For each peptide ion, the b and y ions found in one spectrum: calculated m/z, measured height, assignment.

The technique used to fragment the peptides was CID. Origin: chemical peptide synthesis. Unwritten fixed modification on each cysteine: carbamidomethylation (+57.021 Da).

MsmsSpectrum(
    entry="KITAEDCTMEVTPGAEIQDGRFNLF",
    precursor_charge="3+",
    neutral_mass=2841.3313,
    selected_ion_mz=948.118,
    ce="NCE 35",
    peakList=[
    (540.28, 62, "y4"),
    (590.25, 62, "b10 2+"),
    (639.79, 187, "b11 2+"),
    (690.31, 500, "b12 2+"),
    (732.37, 999, "y13 2+"),
    (753.40, 187, "y6"),
    (782.89, 437, "y14 2+"),
    (802.87, 187, "b15 2+"),
    (832.43, 62, "y15 2+"),
    (867.39, 187, "b16 2+"),
    (868.43, 250, "y7"),
    (923.93, 375, "b17 2+"),
    (987.96, 125, "b18 2+"),
    (996.49, 250, "y8"),
    (1045.47, 125, "b19 2+"),
    (1050.46, 62, "b9"),
    (1109.57, 125, "y9"),
    (1152.04, 999, "b21 2+"),
    (1179.50, 125, "b10"),
    (1225.57, 312, "b22 2+"),
    (1238.62, 62, "y10"),
    (1278.57, 187, "b11"),
    (1339.13, 187, "b24 2+"),
    (1379.62, 500, "b12"),
    (1463.73, 312, "y13")
]
)

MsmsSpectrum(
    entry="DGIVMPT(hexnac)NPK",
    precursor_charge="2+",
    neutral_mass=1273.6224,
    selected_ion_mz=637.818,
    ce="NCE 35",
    peakList=[
    (244.17, 40, "y2"),
    (286.14, 450, "b3"),
    (358.21, 30, "y3"),
    (385.21, 420, "b4"),
    (495.25, 90, "y7 2+"),
    (516.25, 649, "b5"),
    (551.79, 40, "y8 2+"),
    (613.30, 20, "b6"),
    (759.39, 999, "y5"),
    (890.43, 689, "y6"),
    (917.43, 10, "b7"),
    (989.50, 609, "y7")
]
)

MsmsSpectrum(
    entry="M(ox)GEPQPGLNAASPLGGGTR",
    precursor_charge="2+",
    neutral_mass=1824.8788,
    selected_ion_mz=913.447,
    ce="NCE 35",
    peakList=[
    (334.11, 141, "b3"),
    (390.21, 35, "y4"),
    (408.22, 12, "y9 2+"),
    (431.16, 24, "b4"),
    (447.23, 59, "y5"),
    (500.76, 12, "y11 2+"),
    (559.22, 212, "b5"),
    (560.32, 47, "y6"),
    (634.34, 235, "y14 2+"),
    (656.27, 47, "b6"),
    (657.37, 446, "y7"),
    (698.37, 24, "y15 2+"),
    (713.29, 35, "b7"),
    (744.40, 364, "y8"),
    (811.42, 106, "y17 2+"),
    (815.44, 212, "y9"),
    (826.38, 188, "b8"),
    (839.93, 35, "y18 2+"),
    (886.47, 306, "y10"),
    (940.42, 71, "b9"),
    (1000.52, 212, "y11"),
    (1011.46, 82, "b10"),
    (1082.49, 176, "b11"),
    (1113.60, 35, "y12"),
    (1169.53, 247, "b12"),
    (1170.62, 129, "y13"),
    (1267.68, 999, "y14"),
    (1379.66, 71, "b14"),
    (1395.73, 24, "y15"),
    (1436.68, 24, "b15"),
    (1492.79, 306, "y16"),
    (1493.71, 129, "b16"),
    (1550.73, 12, "b17"),
    (1651.77, 24, "b18")
]
)

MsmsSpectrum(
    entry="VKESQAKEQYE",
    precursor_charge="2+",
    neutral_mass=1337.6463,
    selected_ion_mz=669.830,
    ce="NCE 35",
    peakList=[
    (228.17, 100, "b2"),
    (311.12, 180, "y2"),
    (357.21, 110, "b3"),
    (439.18, 30, "y3"),
    (444.25, 40, "b4"),
    (450.74, 40, "b8 2+"),
    (491.73, 20, "y8 2+"),
    (514.77, 100, "b9 2+"),
    (568.22, 30, "y4"),
    (572.30, 130, "b5"),
    (596.30, 999, "b10 2+"),
    (620.30, 509, "y10 2+"),
    (643.34, 290, "b6"),
    (696.32, 220, "y5"),
    (767.36, 280, "y6"),
    (771.44, 260, "b7"),
    (895.42, 80, "y7"),
    (900.48, 110, "b8"),
    (982.45, 400, "y8"),
    (1028.54, 430, "b9"),
    (1111.49, 559, "y9"),
    (1191.60, 40, "b10")
]
)

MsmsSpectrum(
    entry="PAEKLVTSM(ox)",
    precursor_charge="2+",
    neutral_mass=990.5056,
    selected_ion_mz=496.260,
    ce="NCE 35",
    peakList=[
    (166.05, 390, "y1"),
    (169.10, 160, "b2"),
    (253.09, 380, "y2"),
    (270.16, 20, "b5 2+"),
    (298.14, 140, "b3"),
    (354.13, 599, "y3"),
    (370.22, 20, "b7 2+"),
    (412.22, 50, "y7 2+"),
    (413.74, 60, "b8 2+"),
    (426.23, 220, "b4"),
    (453.20, 200, "y4"),
    (539.32, 210, "b5"),
    (566.29, 90, "y5"),
    (638.39, 999, "b6"),
    (694.38, 160, "y6"),
    (739.43, 400, "b7"),
    (823.42, 559, "y7"),
    (826.47, 360, "b8"),
    (894.46, 280, "y8")
]
)

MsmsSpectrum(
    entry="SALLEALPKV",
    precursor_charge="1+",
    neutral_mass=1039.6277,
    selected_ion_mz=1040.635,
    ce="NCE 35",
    peakList=[
    (343.23, 278, "y3"),
    (385.24, 67, "b4"),
    (456.32, 222, "y4"),
    (514.29, 78, "b5"),
    (527.36, 211, "y5"),
    (585.32, 999, "b6"),
    (656.40, 100, "y6"),
    (698.41, 710, "b7"),
    (769.48, 100, "y7"),
    (795.46, 78, "b8"),
    (882.57, 78, "y8"),
    (923.56, 166, "b9")
]
)

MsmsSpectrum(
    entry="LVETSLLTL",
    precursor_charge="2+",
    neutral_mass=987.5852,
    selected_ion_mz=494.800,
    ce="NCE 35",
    peakList=[
    (213.16, 154, "b2"),
    (233.15, 730, "y2"),
    (342.20, 230, "b3"),
    (346.23, 653, "y3"),
    (443.25, 192, "b4"),
    (459.32, 269, "y4"),
    (530.28, 230, "b5"),
    (546.35, 115, "y5"),
    (643.37, 922, "b6"),
    (647.40, 154, "y6"),
    (756.45, 999, "b7"),
    (776.44, 115, "y7"),
    (857.50, 769, "b8"),
    (875.51, 77, "y8")
]
)